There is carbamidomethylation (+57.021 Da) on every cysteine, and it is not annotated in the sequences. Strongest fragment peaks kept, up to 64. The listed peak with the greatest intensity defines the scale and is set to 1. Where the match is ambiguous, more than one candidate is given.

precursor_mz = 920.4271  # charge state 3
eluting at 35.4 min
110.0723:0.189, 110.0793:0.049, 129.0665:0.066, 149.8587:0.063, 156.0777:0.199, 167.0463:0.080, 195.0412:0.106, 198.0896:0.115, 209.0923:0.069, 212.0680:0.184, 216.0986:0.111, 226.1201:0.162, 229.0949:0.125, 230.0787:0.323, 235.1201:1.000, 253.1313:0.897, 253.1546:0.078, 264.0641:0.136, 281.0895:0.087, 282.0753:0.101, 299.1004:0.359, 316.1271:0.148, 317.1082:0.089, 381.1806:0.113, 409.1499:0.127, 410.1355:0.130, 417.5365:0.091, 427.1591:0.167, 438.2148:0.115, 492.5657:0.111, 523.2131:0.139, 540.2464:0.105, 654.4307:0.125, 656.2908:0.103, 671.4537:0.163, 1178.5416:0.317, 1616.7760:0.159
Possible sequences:
* NNSQ(+0.98)IASGQNQPQAAAGSHQLSMGQPH (very low)
* NNSQIASGQ(+0.98)NQPQAAAGSHQLSMGQPH (very low)
* NNSQIASGQN(+0.98)QPQAAAGSHQLSMGQPH (very low)
* NNSQIASGQNQ(+0.98)PQAAAGSHQLSMGQPH (very low)
Observed mass: 2758.259 Da
Annotation, taking the likeliest candidate: 110.0723 Imm-H | 129.0665 internal AG | 156.0777 y1 | 198.0896 internal ASG-H2O | 212.0680 b2-NH3 | 216.0986 internal ASG | 226.1201 internal QP | 229.0949 b2 | 235.1201 y2-H2O | 253.1313 y2 | 299.1004 b3-NH3 | 316.1271 b3 | 427.1591 b4-H2O | 438.2148 y4 | 540.2464 b5-H2O | 656.2908 y6 | 1178.5416 y11 | 1616.7760 y16

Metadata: The sample material stems from Homo sapiens. Peptides were fragmented with HCD.